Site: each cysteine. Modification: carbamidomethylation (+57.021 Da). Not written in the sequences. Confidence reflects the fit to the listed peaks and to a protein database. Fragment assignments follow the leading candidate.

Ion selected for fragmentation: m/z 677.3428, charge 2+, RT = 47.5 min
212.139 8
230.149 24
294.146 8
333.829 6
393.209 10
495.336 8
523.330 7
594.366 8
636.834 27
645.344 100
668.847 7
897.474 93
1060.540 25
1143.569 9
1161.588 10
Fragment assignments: y2-CH4SO = 230.149, y2 = 294.146, y3-CH4SO = 393.209, a5 = 495.336, b5 = 523.330, b6 = 594.366, p-CH4SO++ = 645.344, b9 = 897.474, b10 = 1060.540, b11-CH4SO = 1143.569
Best candidate: RGPVIASTDYM(ox)K
Estimated confidence: 90%
Theoretical neutral mass: 1352.6758 Da; Precursor mass error: -3.5 ppm; Share of listed intensity explained: 84%; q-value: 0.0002; Source protein: Pyruvate dehydrogenase E1 component (aceE, Q59637); Protein positions: 790-801; Residues whose order the peaks leave open: R1-I5, S7-D9, M11-K12

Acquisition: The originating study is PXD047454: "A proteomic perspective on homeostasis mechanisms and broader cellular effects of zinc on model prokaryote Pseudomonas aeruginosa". Sample source (organism): Pseudomonas aeruginosa PAO1. Recorded for this sample: material: cells; medium: M9 minimal medium; time: 16 h (mid-log phase). Protein cleavage by trypsin. For these measurements the instrument was Q Exactive.